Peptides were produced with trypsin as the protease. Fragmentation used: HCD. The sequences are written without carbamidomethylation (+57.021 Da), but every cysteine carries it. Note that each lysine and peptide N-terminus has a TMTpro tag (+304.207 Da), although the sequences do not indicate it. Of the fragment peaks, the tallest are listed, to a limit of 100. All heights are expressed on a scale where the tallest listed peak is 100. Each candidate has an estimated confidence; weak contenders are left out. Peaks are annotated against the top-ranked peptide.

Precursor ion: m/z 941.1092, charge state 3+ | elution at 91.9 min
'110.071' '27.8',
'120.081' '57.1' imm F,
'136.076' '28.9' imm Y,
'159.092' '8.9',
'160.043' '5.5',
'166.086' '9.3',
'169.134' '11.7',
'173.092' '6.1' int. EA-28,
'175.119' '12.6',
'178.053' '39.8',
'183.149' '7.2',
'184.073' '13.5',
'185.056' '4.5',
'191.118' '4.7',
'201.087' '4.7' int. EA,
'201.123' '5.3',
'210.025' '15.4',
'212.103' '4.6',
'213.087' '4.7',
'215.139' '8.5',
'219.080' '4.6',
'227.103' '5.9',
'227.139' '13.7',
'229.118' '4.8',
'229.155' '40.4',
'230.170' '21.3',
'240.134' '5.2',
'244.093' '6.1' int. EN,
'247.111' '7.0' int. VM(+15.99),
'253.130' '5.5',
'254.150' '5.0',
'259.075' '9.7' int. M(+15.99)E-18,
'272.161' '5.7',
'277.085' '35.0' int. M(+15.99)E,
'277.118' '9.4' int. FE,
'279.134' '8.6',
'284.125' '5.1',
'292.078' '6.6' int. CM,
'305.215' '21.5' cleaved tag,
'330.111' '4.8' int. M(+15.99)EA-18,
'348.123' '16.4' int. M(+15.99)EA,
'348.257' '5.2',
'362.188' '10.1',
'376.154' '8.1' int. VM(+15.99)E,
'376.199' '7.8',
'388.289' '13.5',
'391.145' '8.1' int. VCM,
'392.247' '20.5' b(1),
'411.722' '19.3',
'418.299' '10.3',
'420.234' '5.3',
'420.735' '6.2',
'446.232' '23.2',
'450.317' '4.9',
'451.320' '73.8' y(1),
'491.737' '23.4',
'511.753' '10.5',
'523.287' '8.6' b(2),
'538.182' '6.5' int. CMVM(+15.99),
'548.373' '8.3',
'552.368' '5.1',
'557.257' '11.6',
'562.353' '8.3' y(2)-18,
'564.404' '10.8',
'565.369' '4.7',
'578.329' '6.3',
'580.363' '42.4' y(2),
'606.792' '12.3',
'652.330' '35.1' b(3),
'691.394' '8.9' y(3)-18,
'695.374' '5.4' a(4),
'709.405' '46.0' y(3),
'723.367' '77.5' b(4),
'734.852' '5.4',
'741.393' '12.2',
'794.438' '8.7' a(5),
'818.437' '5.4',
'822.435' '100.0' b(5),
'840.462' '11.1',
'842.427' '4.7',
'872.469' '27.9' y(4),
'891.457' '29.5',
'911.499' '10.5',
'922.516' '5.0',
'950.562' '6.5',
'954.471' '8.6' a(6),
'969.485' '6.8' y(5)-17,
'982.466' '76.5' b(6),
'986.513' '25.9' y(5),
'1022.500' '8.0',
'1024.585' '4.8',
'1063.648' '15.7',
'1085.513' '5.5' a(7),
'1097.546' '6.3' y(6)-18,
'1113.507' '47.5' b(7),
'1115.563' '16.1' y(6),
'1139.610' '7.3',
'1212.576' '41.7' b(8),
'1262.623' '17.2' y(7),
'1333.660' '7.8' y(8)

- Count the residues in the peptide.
  It contains 18 residues.

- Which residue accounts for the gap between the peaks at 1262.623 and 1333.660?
  Between the peaks lies a gap of 71.037, matching alanine (A), for which the residue mass is 71.037.

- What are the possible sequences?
  SMEAVCMVM(+15.99)EAFENYEEK
Estimated confidence: firm, 99%
Lower-ranked matches: n/a

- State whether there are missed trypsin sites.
  Zero missed sites.

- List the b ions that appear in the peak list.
  b1, b2, b3, b4, b5, b6, b7 and b8.